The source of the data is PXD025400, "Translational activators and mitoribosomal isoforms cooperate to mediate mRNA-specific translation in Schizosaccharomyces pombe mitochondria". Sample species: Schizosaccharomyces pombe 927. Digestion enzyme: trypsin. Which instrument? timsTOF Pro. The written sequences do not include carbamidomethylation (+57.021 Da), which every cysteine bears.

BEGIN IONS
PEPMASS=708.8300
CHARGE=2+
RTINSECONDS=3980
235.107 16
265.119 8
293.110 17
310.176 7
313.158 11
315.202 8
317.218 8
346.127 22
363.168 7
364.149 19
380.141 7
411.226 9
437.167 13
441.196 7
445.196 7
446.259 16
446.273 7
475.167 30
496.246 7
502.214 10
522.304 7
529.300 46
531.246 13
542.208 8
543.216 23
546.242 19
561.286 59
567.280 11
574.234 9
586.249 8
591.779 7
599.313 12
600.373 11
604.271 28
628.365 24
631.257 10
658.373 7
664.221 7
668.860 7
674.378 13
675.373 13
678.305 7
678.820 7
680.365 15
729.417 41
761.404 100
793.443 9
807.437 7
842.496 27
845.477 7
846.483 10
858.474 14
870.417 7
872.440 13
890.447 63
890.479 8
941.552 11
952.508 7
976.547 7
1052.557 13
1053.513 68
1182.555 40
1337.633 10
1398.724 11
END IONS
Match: AYEYESIDDALK [firm, 99%]
Mods: none | Calculated monoisotopic mass: 1415.6456 Da | Error: -0.1 ppm | Matched intensity: 39% | Cleavages seen: 7 of 11 | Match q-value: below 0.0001 | Species: Schizosaccharomyces pombe
Assignments: 235.107 -> b2+, 364.149 -> b3+, 445.196 -> internal ESID, 446.259 -> y4+, 561.286 -> y5+, 591.779 -> y10++, 674.378 -> y6+, 761.404 -> y7+, 872.440 -> y8-H2O+, 890.447 -> y8+, 1053.513 -> y9+, 1182.555 -> y10+
Likely co-fragmented peptide: TVYTASIIAADYK/2 at m/z 708.37, with 310.176 -> y2+, 567.280 -> y5+, 680.365 -> y6+, 793.443 -> y7+, 1052.557 -> y10+